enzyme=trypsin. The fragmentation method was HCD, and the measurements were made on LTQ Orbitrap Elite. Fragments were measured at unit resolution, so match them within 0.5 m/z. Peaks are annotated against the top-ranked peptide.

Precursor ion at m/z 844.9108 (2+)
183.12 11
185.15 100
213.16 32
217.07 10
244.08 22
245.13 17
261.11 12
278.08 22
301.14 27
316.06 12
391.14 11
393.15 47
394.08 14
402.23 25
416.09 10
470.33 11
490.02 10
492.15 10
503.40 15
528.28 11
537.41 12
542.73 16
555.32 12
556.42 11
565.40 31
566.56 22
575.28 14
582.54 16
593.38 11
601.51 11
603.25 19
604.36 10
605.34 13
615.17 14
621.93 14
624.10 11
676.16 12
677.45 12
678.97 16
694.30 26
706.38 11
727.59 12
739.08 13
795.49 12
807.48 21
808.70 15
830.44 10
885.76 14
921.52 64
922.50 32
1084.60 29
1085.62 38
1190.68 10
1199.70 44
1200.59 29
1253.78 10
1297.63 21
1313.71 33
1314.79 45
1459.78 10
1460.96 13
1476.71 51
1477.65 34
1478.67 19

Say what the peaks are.
y2 244.08
y3 301.14
y4 402.23
y5 565.40
y6 694.30
y7 807.48
y8 921.52
y9 1084.60
y9^2 542.73
y10 1199.70
y11 1313.71
y12 1476.71
y12^2 739.08
b2 213.16
b5 605.34
y6-NH3 677.45
a2 185.15
y8 M+1 922.50
y10 M+1 1200.59
y12 M+1 1477.65

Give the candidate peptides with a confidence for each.
LVYNDYNLEYTGPK (prob. 99%)

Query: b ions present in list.
b2 and b5.

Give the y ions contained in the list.
y2, y3, y4, y5, y6, y7, y8, y9, y10, y11 and y12.

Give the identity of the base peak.
What appears at m/z 185.15 is a2, namely the first 2 residues (LV), charge 1+, minus CO.